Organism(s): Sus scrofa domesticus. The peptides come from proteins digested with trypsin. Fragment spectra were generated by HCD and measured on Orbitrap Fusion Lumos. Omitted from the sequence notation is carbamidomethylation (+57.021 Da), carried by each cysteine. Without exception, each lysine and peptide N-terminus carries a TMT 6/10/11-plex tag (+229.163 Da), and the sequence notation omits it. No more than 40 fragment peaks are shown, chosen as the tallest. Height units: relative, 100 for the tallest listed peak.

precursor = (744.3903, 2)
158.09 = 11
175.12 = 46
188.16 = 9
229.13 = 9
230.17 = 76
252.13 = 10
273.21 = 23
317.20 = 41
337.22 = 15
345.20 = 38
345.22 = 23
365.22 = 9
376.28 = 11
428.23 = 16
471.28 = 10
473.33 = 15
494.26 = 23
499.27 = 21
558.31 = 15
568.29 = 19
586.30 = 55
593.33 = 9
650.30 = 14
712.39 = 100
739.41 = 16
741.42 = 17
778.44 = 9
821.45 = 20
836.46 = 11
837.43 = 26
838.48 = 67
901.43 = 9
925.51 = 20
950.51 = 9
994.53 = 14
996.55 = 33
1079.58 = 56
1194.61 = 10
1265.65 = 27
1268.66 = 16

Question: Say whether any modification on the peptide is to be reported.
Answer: Yes, the peptide carries oxidation on M2.

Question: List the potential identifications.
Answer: DM[Oxidation]ASPPGIEVAR
Confidence: 0.99

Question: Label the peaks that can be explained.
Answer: 712.39 (p-CH4SO 2+), 230.17 (whole tag), 838.48 (y8), 1079.58 (y11-CH4SO), 586.30 (b4-CH4SO), 175.12 (y1), 317.20 (a1), 345.20 (b1), 996.55 (y10), 837.43 (b7-CH4SO), 345.22 (y3), 494.26 (PPGIE internal), 499.27 (b3-CH4SO), 821.45 (y8-NH3), 925.51 (y9), 741.42 (y7), 428.23 (b2-CH4SO), 650.30 (b4), 158.09 (y1-NH3), 252.13 (PPG internal), 950.51 (b8-CH4SO), 365.22 (PPGI internal), 229.13 (y2-NH3), 901.43 (b7), 593.33 (PPGIEV internal)

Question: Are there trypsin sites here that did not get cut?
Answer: Missed cleavages: none.

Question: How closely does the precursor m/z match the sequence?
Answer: The calculated m/z equals 744.3899; accordingly, the error equals +0.5 ppm.

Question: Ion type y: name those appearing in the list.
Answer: y1, y3, y7, y8, y9 and y10.